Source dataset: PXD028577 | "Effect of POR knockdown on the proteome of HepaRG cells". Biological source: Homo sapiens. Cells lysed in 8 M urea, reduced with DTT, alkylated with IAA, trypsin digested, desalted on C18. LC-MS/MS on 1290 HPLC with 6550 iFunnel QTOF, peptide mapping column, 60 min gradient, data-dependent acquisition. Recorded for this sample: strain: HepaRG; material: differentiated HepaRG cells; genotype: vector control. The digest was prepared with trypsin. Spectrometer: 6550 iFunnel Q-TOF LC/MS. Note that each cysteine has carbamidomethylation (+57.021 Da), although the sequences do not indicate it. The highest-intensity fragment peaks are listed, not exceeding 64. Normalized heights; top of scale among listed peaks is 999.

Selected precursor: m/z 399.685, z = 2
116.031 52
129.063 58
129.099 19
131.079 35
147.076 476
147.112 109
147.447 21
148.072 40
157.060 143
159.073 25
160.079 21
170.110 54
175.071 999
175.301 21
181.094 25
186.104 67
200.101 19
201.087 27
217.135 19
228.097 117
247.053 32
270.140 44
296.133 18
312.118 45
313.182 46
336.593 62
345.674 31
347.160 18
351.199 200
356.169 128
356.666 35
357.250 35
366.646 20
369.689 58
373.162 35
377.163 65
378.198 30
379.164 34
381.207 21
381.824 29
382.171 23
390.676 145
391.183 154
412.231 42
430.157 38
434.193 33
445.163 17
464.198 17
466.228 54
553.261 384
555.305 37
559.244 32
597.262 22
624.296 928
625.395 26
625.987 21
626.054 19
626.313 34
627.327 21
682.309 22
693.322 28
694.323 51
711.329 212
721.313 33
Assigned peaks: 175.07: b2, 624.30: y6, 147.08: a2, 553.26: y5, 711.33: y7, 351.20: y3, 390.68: p-H2O 2+, 157.06: b2-H2O, 356.17: y7 2+, 228.10: b3-H2O, 147.11: y1, 466.23: y4, 430.16: b5-H2O, 693.32: y7-H2O, 347.16: y7-H2O 2+
Assignment: SSASDGFK
Confidence: 99%
PTMs: none | Monoisotopic mass: 797.3555 Da | Intensity explained: 70% | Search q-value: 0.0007 | From protein: Sterol carrier protein 2 (SCP2, P22307) | Species: Homo sapiens | Observed mass: 797.355 Da